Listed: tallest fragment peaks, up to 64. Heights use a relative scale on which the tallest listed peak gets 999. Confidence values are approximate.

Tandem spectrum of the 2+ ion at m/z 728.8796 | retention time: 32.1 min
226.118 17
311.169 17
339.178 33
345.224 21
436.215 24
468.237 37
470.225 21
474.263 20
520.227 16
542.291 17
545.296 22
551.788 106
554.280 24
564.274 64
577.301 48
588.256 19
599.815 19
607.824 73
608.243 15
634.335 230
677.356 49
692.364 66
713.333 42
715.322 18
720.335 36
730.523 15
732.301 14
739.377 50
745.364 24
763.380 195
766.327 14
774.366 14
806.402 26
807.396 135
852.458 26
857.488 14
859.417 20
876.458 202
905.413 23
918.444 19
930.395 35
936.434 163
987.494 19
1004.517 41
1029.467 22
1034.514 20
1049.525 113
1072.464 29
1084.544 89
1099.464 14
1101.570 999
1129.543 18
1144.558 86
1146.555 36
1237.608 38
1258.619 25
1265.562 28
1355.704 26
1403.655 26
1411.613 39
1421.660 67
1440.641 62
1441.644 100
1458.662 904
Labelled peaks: 634.335 -> y6; 763.380 -> y7 +E; 876.458 -> y8 +L; 1004.517 -> y9 +Q; 1101.570 -> y10 +P; 607.824 -> y11(2+) +L; 745.364 -> y7-H2O; 987.494 -> y9-NH3; 1084.544 -> y10-NH3; 436.215 -> b4-NH3; 564.274 -> b5-NH3; 677.356 -> b6-NH3; 806.402 -> b7-NH3; 226.118 -> internal PQ
Candidate: QNLPQLEGSTLEK (almost certain)
Chemical formula: C62H105N17O23
Calculated monoisotopic mass: 1455.7569 Da
Precursor error: -8.4 ppm
Explained intensity: 42%
Bonds covered: 6 of 12
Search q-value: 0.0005
Source protein: Transketolase (PDIGIT_LOCUS14142, A0A9W4XQW2)
Precursor neutral mass: 1455.745 Da
Order not shown by the fragments: Q1-N2, G8-K13
Another precursor seems to contribute: WQYEIQGMIYK/2 at m/z 729.85, with 739.377 -> y6; 852.458 -> y7; 905.413 -> b7; 1144.558 -> y9

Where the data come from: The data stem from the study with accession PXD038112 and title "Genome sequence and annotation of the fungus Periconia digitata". Species sampled: Periconia digitata. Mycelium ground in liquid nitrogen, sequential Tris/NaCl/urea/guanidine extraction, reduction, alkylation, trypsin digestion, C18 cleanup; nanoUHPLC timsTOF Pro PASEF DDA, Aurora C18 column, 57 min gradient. Sample conditions: strain: Y3 (CNCM I-4278); material: mycelium. Enzymatic digestion was performed using trypsin. The spectra were recorded on timsTOF Pro.